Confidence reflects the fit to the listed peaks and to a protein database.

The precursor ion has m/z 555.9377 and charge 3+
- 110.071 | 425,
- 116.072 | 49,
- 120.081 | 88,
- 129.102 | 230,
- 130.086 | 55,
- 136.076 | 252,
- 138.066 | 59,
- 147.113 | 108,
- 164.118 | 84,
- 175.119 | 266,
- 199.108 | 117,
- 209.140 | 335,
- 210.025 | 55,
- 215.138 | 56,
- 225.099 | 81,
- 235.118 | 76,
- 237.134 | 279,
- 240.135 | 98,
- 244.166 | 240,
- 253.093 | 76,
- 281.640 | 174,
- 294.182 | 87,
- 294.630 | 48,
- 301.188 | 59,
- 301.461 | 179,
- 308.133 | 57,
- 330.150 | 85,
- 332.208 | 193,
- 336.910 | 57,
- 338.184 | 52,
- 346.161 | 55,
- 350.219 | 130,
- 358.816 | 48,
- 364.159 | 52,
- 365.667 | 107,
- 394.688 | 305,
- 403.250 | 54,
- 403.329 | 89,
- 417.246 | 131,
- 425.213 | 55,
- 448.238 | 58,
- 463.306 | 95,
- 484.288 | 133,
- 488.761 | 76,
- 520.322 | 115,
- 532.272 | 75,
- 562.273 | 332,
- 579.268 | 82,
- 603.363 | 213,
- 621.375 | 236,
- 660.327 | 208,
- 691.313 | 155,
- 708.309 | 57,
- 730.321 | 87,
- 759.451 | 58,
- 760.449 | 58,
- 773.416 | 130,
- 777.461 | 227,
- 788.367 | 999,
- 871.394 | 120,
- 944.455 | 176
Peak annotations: {"y1": 175.119, "y3": 417.246, "y4": 532.272, "y5": 660.327, "y6": 773.416, "b2": 253.093, "b5(2+)": 294.630, "b6(2+)": 330.150, "b7": 730.321, "b7(2+)": 365.667, "a2": 225.099, "immonium H": 110.071, "immonium Y": 136.076}
Hits: {"DHPHTAAYLQDLER": "99%"}
Theoretical neutral mass: 1664.7907 Da | Mass error: +0.4 ppm | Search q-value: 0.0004 | Residues the ladder does not order: D1-H2, P3-T5, L12-E13

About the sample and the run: The sample comes from Sus scrofa domesticus. The digestion used trypsin. Measured on Q Exactive HF (HCD).